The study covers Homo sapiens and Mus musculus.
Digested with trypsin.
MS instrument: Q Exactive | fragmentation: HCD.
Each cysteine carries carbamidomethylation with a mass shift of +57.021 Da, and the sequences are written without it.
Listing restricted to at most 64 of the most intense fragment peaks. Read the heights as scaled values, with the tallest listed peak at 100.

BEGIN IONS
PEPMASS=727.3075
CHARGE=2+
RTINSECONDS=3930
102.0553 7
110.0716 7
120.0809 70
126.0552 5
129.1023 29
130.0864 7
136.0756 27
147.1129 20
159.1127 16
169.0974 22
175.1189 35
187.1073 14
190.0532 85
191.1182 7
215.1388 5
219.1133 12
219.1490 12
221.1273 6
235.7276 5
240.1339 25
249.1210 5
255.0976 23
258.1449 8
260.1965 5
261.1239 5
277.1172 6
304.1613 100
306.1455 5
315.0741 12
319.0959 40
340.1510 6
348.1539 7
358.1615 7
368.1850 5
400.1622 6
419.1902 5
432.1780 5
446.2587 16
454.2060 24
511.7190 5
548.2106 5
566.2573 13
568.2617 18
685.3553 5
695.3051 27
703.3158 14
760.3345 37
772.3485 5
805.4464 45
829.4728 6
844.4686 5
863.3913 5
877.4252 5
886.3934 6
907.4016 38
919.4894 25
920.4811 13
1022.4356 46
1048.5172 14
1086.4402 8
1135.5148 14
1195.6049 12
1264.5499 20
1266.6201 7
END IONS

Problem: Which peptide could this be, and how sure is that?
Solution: {"[Acetyl]-M[Oxidation]ELDFGHFDER": 0.99}

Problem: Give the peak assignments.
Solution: 102.0553 (E immonium), 110.0716 (H immonium), 120.0809 (F immonium), 175.1189 (y1), 190.0532 (b1), 255.0976 (b2-CH4SO), 304.1613 (y2), 319.0959 (b2), 340.1510 (internal ELD-H2O), 358.1615 (internal ELD), 400.1622 (internal HFD), 419.1902 (y3), 432.1780 (b3), 454.2060 (y7++), 511.7190 (y8++), 566.2573 (y4), 568.2617 (y9++), 695.3051 (parent-CH4SO++), 703.3158 (y5), 760.3345 (y6), 907.4016 (y7), 1022.4356 (y8), 1135.5148 (y9), 1264.5499 (y10)

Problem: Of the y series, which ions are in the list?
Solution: y1, y2, y3, y4, y5, y6, y7, y8, y9 and y10.